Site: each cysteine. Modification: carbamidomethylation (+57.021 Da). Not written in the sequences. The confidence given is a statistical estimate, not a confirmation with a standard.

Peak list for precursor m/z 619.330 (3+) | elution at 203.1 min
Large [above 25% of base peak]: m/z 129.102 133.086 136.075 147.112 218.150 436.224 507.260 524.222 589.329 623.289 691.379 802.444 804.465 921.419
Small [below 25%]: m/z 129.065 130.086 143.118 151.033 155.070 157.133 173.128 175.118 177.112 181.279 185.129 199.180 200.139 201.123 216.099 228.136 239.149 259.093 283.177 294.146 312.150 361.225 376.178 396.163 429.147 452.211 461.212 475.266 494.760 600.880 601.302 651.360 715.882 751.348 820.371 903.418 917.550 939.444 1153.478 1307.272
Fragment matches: {"129.102": "y1-H2O", "130.086": "y1-NH3", "147.112": "y1", "157.133": "LA-CO internal", "185.129": "LA internal", "200.139": "y2-H2O", "201.123": "y2-NH3", "216.099": "QS internal", "218.150": "y2", "228.136": "QV internal", "312.150": "b5^2", "376.178": "b6^2", "396.163": "b3", "436.224": "y4", "461.212": "b8-H2O^2", "507.260": "y5", "524.222": "b4", "623.289": "b5", "691.379": "y7", "751.348": "b6", "804.465": "y8", "820.371": "b7-H2O", "917.550": "y9", "921.419": "b8-H2O"}
Best candidate: [Carbamyl]-NHTQVQSTLLALASMAK
Est. probability: 99%
Formula: C78H134N24O26S
Explained intensity: 57%
Bonds covered: 11 of 16
Observed mass: 1854.968 Da
Order not shown by the fragments: N1-T3, S7-T8, A11-L12, S14-M15

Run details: Species sampled: Homo sapiens. Experimental condition: material: saphenous vein tissue; clinical group: normal saphenous vein; extract: 4 M guanidine hydrochloride extract. Fragmented by HCD.